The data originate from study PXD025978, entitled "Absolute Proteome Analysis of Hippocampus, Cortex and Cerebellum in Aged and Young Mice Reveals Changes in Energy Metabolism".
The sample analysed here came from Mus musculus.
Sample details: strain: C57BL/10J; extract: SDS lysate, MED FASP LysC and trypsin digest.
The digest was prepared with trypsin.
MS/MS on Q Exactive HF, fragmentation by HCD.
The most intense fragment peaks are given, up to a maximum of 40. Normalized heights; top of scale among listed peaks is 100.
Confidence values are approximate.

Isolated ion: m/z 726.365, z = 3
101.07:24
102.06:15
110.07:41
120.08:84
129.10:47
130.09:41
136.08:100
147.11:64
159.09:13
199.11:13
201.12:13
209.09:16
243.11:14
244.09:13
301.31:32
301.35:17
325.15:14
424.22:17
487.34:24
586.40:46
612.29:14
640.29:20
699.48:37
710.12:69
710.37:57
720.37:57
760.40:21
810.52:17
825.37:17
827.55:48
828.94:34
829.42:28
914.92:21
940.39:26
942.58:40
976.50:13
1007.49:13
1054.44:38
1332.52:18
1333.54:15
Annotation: 147.11: y1+ +K; 487.34: y4+ +RIA; 586.40: y5+ +V; 699.48: y6+ +L; 827.55: y7+ +Q; 942.58: y8+ +D; 760.40: y13++; 129.10: y1-H2O+; 130.09: y1-NH3+; 201.12: y2-NH3+; 810.52: y7-NH3+; 209.09: b2-H2O+; 640.29: b5-H2O+; 825.37: b7-H2O+; 940.39: b8-H2O+; 1054.44: b9-H2O+; 914.92: b15-H2O++; 102.06: a1+; 199.11: a2+; 720.37: prec-H2O+++; 244.09: int. QD; 101.07: imm Q; 110.07: imm H; 120.08: imm F; 136.08: imm Y
Likeliest peptide: EPFFHGQDNYDQLVRIAK 90%
Modifications: none | Molecular formula: C99H145N27O29 | Bond coverage: 7 of 17 | Organism: Mus musculus | Measured neutral mass: 2176.073 Da | Order not shown by the fragments: E1-H5, G6-Y10, R15-A17